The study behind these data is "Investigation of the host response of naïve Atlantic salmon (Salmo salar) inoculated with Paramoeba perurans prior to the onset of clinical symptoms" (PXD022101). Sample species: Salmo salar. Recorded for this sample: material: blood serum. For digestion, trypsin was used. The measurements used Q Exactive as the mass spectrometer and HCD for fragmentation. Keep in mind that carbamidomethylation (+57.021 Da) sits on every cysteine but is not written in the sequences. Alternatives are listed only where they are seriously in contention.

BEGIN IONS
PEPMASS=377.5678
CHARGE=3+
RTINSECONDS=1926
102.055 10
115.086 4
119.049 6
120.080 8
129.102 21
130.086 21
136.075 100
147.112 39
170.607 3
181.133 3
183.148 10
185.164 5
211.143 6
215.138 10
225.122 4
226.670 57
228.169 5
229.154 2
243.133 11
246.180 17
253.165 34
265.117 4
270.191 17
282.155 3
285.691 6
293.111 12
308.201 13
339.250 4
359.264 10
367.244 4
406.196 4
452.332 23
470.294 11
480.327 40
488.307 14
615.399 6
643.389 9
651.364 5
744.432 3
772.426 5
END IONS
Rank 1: LRPLYELVK
Estimated probability: 99%
Explained intensity: 81% | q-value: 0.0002 | Neutral mass: 1129.682 Da
Annotation: 102.055 -> imm. E, 129.102 -> y1-H2O, 130.086 -> y1-NH3, 136.075 -> imm. Y, 147.112 -> y1, 183.148 -> int PL-CO, 211.143 -> int PL, 215.138 -> int EL-CO, 225.122 -> int EL-H2O, 228.169 -> y2-H2O, 229.154 -> y2-NH3, 243.133 -> int EL, 246.180 -> y2, 253.165 -> b2-NH3, 265.117 -> int YE-CO, 270.191 -> b2, 293.111 -> int YE, 339.250 -> a3, 359.264 -> y3, 367.244 -> b3, 406.196 -> int LYE, 452.332 -> a4, 470.294 -> y4-H2O, 480.327 -> b4, 488.307 -> y4, 615.399 -> a5, 643.389 -> b5, 651.364 -> y5, 744.432 -> a6, 772.426 -> b6